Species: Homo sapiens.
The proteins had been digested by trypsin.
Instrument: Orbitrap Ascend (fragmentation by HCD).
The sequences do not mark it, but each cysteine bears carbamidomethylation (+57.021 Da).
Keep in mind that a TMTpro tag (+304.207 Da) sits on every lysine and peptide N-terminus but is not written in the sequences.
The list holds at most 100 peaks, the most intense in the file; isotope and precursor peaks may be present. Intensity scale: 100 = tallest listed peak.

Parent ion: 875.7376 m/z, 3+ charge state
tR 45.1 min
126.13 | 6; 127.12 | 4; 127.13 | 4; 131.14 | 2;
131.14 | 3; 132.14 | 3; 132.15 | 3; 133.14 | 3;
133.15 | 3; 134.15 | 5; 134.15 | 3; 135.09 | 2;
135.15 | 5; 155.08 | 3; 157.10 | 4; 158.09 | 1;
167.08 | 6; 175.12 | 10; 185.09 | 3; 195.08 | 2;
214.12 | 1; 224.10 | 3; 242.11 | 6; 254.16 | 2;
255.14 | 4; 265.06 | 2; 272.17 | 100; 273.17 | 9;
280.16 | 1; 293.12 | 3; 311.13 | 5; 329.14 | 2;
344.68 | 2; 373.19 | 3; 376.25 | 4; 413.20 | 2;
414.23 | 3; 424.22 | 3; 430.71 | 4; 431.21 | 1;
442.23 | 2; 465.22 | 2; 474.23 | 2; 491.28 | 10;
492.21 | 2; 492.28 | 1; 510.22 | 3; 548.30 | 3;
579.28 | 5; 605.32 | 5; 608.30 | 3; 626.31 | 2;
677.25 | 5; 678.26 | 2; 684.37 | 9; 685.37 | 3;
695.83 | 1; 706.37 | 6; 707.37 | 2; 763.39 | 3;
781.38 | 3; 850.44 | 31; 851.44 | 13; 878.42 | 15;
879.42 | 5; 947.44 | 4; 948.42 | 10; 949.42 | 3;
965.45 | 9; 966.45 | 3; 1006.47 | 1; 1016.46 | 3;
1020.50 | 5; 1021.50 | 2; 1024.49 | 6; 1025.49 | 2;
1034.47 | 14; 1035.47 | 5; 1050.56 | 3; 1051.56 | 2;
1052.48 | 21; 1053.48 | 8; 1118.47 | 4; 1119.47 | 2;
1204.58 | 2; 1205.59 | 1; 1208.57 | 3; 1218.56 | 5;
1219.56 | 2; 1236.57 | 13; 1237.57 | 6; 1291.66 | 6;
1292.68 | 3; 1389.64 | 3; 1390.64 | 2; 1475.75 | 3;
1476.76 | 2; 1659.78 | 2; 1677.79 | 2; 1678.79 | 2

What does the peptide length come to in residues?
Peptide length = 24 residues.

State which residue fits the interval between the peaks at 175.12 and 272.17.
The two peaks differ by 97.05; this matches proline (P), residue mass 97.05.

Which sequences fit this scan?
ADGGTGDSSPSPGSSLPS[+79.9663]PLSDPR - 0.99

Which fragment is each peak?
272.17 y2, 850.44 y8-98, 1052.48 b9, 878.42 b7, 1034.47 b9-18, 851.44 y8-98 isotope, 1236.57 b11, 175.12 y1, 948.42 y8, 491.28 b2, 273.17 y2 isotope, 684.37 y6, 965.45 b8, 1053.48 b9 isotope, 126.13 tag reporter, 706.37 b5, 1237.57 b11 isotope, 1024.49 a9, 1291.66 y13-98, 167.08 int SP-18, 242.11 int SPG, 677.25 int PS[+79.9663]PLSD, 135.15 tag reporter, 605.32 b4, 1218.56 b11-18, 879.42 b7 isotope, 1035.47 b9-18 isotope, 134.15 tag reporter, 127.13 tag reporter, 127.12 tag reporter, 376.25 b1, 157.10 int SP-28, 947.44 b8-18, 255.14 y2-17, 966.45 b8 isotope, 132.15 tag reporter, 949.42 y8 isotope, 185.09 int SP, 134.15 tag reporter, 133.15 tag reporter, 155.08 int PG, 1208.57 a11, 1050.56 y10-98, 685.37 y6 isotope, 548.30 b3, 1389.64 y13, 763.39 b6, 133.14 tag reporter, 224.10 int SPG-18, 132.14 tag reporter, 131.14 tag reporter, 1475.75 y15-98, 442.23 int PGSSL, 1390.64 y13 isotope, 1219.56 b11-18 isotope, 1677.79 b16, 1025.49 a9 isotope, 1476.76 y15-98 isotope, 131.14 tag reporter, 413.20 int PLSD, 1659.78 b16-18, 707.37 b5 isotope, 678.26 int PS[+79.9663]PLSD isotope, 1678.79 b16 isotope, 265.06 int PS[+79.9663], 329.14 int SPGS, 254.16 y2-18, 474.23 y4, 1051.56 y10-98 isotope, 492.28 b2 isotope, 158.09 y1-17

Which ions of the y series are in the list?
y1, y2, y4, y6, y8 and y13.

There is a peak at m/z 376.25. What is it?
Peak m/z 376.25 -> b1: the first residue (A), charge 1+.

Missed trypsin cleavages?
Missed sites: 0.